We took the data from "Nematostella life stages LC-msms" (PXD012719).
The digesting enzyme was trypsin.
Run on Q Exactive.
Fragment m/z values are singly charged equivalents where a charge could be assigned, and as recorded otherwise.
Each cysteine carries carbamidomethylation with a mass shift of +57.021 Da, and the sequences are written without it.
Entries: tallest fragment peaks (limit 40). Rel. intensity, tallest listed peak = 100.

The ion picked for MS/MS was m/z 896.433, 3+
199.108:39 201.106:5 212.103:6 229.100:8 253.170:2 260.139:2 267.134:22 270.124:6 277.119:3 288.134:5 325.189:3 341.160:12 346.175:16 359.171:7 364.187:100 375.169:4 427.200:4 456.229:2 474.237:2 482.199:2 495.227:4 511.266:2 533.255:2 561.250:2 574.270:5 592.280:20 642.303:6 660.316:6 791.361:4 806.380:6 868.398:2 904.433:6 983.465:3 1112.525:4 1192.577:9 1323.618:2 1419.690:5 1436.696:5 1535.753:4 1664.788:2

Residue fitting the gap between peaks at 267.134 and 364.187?
The gap is 97.053, which matches proline (P), residue mass 97.053.

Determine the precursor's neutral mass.
M = (m/z − 1.00728) × 3 = 2686.277 Da.

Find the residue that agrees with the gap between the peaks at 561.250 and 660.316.
The distance between the peaks is 99.066, which fits the residue mass of valine (V), 99.068.

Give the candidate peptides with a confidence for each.
WTAMAVMLCLLENHTPNIPMPTF [0.99]

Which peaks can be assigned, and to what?
199.108 int TP | 201.106 int PM-28 | 212.103 int PN | 229.100 int PM | 260.139 a2 | 267.134 y2 | 270.124 b2-18 | 288.134 b2 | 325.189 int PNI | 341.160 b3-18 | 346.175 y3-18 | 359.171 b3 | 364.187 y3 | 375.169 int TAMA | 427.200 int PMPT | 456.229 int NIPM | 482.199 int ENHT | 495.227 y4 | 533.255 a5 | 561.250 b5 | 574.270 y5-18 | 592.280 y5 | 642.303 b6-18 | 660.316 b6 | 791.361 b7 | 1419.690 b12

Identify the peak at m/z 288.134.
Identity of m/z 288.134: b2 - the first 2 residues (WT), charge 1+.

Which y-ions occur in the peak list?
y2, y3, y4 and y5.

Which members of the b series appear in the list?
b2, b3, b5, b6, b7 and b12.